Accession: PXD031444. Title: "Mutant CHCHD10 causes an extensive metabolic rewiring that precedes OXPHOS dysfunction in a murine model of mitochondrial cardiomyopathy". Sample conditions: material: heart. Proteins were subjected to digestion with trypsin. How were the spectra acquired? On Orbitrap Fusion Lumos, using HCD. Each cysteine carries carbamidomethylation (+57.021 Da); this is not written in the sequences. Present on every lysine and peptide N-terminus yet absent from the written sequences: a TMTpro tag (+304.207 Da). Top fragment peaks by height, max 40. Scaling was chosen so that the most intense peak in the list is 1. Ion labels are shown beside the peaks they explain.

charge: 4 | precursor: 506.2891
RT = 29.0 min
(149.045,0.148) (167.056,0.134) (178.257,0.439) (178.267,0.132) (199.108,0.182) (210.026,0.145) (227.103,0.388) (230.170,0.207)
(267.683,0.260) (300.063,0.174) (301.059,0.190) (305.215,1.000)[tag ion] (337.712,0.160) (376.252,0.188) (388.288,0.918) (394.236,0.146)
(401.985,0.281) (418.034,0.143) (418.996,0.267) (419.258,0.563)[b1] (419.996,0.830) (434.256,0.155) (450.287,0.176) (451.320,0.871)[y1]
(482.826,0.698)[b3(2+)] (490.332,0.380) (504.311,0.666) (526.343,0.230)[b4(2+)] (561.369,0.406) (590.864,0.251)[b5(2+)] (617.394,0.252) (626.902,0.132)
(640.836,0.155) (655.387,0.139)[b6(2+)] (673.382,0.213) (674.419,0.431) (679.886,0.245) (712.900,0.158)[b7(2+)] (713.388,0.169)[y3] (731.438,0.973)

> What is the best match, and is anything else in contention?
  NLKSEEDM[Oxidation]K (0.99)

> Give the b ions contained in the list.
b1, b3, b4, b5, b6 and b7.

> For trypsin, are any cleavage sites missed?
1, after K3.